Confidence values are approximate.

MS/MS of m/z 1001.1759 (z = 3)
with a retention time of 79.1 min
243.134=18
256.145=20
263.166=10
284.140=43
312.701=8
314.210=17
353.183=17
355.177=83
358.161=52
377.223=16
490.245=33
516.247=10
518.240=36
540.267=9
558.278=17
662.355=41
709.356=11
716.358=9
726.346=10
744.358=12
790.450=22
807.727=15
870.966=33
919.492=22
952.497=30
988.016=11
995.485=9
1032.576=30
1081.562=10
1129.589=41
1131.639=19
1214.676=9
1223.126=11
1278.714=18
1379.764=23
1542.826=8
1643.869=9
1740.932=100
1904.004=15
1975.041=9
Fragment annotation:
662.355: y6
1131.639: y10
1278.714: y11
1379.764: y12
1542.826: y13
1643.869: y14
1740.932: y15
870.966: y15++
1904.004: y16
952.497: y16++
1975.041: y17
988.016: y17++
1129.589: y19++
314.210: b3
558.278: b5
744.358: b6
540.267: b5-H2O
726.346: b6-H2O
716.358: a6
243.134: int. LE
256.145: int. WP-CO
284.140: int. WP
355.177: int. PWA
358.161: int. LED
516.247: int. PMSSI
518.240: int. PWAY
Proposed sequence: TVLEDWPWAYPTYTFAIE(me)K(me)PMSSIK (85%); else something unlisted (15%)
Modified residues: methylation on E18 and methylation on K19
Elemental formula: C144H209N29O39S
Matched intensity: 76%
Backbone bonds with an ion: 12 of 24
Observed mass: 3000.506 Da
Residues whose order the peaks leave open: T1-L3, E4-D5, P7-W8, A16-K19, P20-K25

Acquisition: In terms of species, the sample is from Maribacter sp. MAR_2009_72. Sample details: strain: MAR_2009_72 (DSM 29384); material: cells; medium: HaHa_100V with 0.3 g/L casamino acids; treatment: galactose; dose: 2 g/L; time: harvest at OD600 0.25. The protease here was trypsin. Peptides were fragmented with HCD and the spectra were recorded on Q Exactive HF.